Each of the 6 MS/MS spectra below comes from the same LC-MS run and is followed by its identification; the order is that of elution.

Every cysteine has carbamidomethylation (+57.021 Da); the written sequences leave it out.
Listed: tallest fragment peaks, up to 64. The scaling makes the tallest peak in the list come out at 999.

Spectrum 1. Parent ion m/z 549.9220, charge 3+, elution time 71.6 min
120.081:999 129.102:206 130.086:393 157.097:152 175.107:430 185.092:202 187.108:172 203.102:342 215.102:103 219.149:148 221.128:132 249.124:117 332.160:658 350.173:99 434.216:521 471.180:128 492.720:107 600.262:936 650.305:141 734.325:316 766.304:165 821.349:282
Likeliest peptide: TTFVPSGHSGGADAGMR - 90%
Bond coverage: 6 of 16 | Neutral mass: 1646.744 Da
Fragment assignments:
120.081 999 immonium F
129.102 206 unassigned
130.086 393 unassigned
157.097 152 unassigned
175.107 430 a(2)
185.092 202 b(2)-18
187.108 172 unassigned
203.102 342 b(2)
215.102 103 unassigned
219.149 148 unassigned
221.128 132 int TF-28
249.124 117 int TF
332.160 658 b(3)-18
350.173 99 b(3)
434.216 521 y(4)
471.180 128 unassigned
492.720 107 unassigned
600.262 936 y(13)^2
650.305 141 unassigned
734.325 316 y(8)
766.304 165 unassigned
821.349 282 y(9)

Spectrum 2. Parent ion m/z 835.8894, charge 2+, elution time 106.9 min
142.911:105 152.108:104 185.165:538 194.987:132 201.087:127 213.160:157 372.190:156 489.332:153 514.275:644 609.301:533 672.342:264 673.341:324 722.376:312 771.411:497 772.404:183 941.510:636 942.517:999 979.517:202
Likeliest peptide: EASEGSMSGILGYQNK - 90%
Bond coverage: 4 of 15 | Neutral mass: 1669.764 Da
Fragment assignments:
142.911 105 unassigned
152.108 104 unassigned
185.165 538 unassigned
194.987 132 unassigned
201.087 127 b(2)
213.160 157 unassigned
372.190 156 y(3)-17
489.332 153 unassigned
514.275 644 unassigned
609.301 533 y(5)
672.342 264 unassigned
673.341 324 unassigned
722.376 312 y(6)
771.411 497 unassigned
772.404 183 unassigned
941.510 636 unassigned
942.517 999 unassigned
979.517 202 y(9)

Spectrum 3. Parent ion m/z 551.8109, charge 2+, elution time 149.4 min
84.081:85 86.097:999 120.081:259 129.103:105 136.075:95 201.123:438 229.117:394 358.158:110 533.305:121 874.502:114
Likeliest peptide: VEEIVSLWK - 90%
Bond coverage: 3 of 8 | Neutral mass: 1101.607 Da
Fragment assignments:
84.081 85 immonium K-17
86.097 999 immonium L/I
120.081 259 unassigned
129.103 105 y(1)-18
136.075 95 unassigned
201.123 438 a(2)
229.117 394 b(2)
358.158 110 b(3)
533.305 121 y(4)
874.502 114 y(7)

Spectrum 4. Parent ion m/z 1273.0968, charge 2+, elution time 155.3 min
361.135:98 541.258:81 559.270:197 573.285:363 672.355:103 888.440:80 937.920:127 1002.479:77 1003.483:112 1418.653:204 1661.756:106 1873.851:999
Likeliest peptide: VVSSDAIPDGWMGLDNGPASTAEQK - 90%
Bond coverage: 6 of 24 | Neutral mass: 2544.179 Da
Fragment assignments:
361.135 98 int SSDA
541.258 81 b(6)-18
559.270 197 b(6)
573.285 363 unassigned
672.355 103 b(7)
888.440 80 y(9)
937.920 127 unassigned
1002.479 77 y(10)
1003.483 112 unassigned
1418.653 204 y(14)
1661.756 106 y(16)
1873.851 999 unassigned

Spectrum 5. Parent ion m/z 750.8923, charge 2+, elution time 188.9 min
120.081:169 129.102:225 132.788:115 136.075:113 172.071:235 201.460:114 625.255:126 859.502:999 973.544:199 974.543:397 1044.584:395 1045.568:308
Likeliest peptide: GNGDLANPIFDLVR - 90%
Bond coverage: 4 of 13 | Neutral mass: 1499.770 Da
Fragment assignments:
120.081 169 immonium F
129.102 225 unassigned
132.788 115 unassigned
136.075 113 unassigned
172.071 235 b(2)
201.460 114 unassigned
625.255 126 b(7)-17
859.502 999 y(7)
973.544 199 y(8)
974.543 397 unassigned
1044.584 395 y(9)
1045.568 308 unassigned

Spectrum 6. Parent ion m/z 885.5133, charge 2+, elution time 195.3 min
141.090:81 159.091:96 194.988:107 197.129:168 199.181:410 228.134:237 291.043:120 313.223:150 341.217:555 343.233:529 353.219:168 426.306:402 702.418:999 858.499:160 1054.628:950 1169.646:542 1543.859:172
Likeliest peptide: LIGGLFDPVGVPVYPVK - 90%
Bond coverage: 7 of 16 | Neutral mass: 1769.012 Da
Fragment assignments:
141.090 81 unassigned
159.091 96 unassigned
194.988 107 unassigned
197.129 168 int PV
199.181 410 a(2)
228.134 237 int IGG
291.043 120 unassigned
313.223 150 a(4)
341.217 555 b(4)
343.233 529 y(3)
353.219 168 int PVGV
426.306 402 unassigned
702.418 999 y(6)
858.499 160 y(8)
1054.628 950 y(10)
1169.646 542 y(11)
1543.859 172 y(15)

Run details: Log-phase biomass pooled from duplicate cultures; SDS/HEPES lysis, DTT/iodoacetamide, magnetic bead (SP3-like) cleanup, overnight trypsin digestion; reverse-phase LC-MS/MS on a Q Exactive, technical triplicate injections, spectral counting. Sample conditions: organism: Thalassiosira pseudonana; strain: CCMP1335; material: whole cells; treatment: zinc added (no cobalt); time: log phase; medium: EDTA-buffered trace metal seawater medium. Proteolysis was carried out with trypsin. Measured on Q Exactive.